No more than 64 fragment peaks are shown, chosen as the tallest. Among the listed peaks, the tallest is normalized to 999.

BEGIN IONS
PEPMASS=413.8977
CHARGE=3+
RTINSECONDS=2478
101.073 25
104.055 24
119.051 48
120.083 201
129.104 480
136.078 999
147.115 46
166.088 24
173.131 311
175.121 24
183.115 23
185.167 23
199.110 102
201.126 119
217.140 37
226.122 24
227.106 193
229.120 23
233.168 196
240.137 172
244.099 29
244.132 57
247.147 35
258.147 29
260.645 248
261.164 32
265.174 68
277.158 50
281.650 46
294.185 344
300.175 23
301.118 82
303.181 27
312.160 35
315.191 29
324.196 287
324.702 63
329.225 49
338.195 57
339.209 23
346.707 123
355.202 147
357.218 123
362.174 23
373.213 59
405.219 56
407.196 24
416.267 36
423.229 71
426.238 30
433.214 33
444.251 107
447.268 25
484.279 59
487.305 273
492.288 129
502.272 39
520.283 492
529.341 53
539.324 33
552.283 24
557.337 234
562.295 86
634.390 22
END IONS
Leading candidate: TVKDLYPEKF
Posterior probability: 99%
Modified residues: none
Elemental formula: C59H90N12O17
Calculated monoisotopic mass: 1238.6547 Da
Error: +13.4 ppm
Explained intensity: 62%
Cleavages seen: 8 of 9
Measured neutral mass: 1238.671 Da
Residues the ladder does not order: T1-V2
Peaks accounted for: imm F (120.08); imm Y (136.08); y1 (166.09); a2 (173.13); b2-H2O (183.12); internal-PE-CO (199.11); b2 (201.13); internal-PE (227.11); internal-DL (229.12); internal-EK-H2O (240.14); internal-KD (244.13); internal-EK (258.15); y4 2+ (260.65); y2-NH3 (277.16); y2 (294.19); b3 (329.23); internal-PEK (355.20); internal-KDL (357.22); y3-H2O (405.22); y3 (423.23); b4-H2O (426.24); b4 (444.25); y4-H2O (502.27); y4 (520.28); a5 (529.34); b5-H2O (539.32); b5 (557.34)

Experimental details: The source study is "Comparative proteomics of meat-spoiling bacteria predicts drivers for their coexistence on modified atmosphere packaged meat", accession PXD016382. Digested with trypsin. Mass spectrometer Q Exactive HF-X, fragmentation HCD.